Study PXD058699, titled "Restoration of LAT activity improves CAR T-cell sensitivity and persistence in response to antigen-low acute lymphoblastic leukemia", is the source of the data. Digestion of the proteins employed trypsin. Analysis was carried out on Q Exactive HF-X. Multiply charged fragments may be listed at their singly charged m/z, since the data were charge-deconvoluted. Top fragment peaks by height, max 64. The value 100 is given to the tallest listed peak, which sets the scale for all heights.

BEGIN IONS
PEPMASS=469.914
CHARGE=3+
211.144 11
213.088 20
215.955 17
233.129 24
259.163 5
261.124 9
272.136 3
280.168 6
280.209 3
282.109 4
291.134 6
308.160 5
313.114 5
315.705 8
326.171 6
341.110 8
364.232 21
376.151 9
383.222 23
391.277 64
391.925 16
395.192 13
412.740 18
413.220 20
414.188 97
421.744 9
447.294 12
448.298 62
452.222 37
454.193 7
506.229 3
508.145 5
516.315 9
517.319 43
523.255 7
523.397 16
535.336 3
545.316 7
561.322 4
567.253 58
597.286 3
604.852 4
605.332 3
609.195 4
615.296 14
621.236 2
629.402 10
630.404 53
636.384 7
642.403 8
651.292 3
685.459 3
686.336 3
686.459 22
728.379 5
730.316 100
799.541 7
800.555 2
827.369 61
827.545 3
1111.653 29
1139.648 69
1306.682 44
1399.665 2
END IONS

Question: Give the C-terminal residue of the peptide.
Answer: Arginine, written R.

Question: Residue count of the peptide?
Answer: A total of 11 residues.

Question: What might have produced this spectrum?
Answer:
#1 TPS[Phospho]NELYK[Label:2H(4)]PLR[Label:13C(6)], high, 90%
#2 T[Phospho]PSNELYK[Label:2H(4)]PLR[Label:13C(6)], very low, 10%

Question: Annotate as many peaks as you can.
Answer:
ion	m/z
y3	391.277
y4	523.397
y10-H3PO4 2+	604.852
b5	609.195
y5	686.459
y6	799.541
y6 M+1	800.555
y9-H3PO4	1111.653
y10	1306.682

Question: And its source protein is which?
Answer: Programmed cell death 6-interacting protein (PDCD6IP, Q8WUM4), residues 479 to 489.

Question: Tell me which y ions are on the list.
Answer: y3, y4, y5, y6 and y10.

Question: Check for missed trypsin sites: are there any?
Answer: It has none.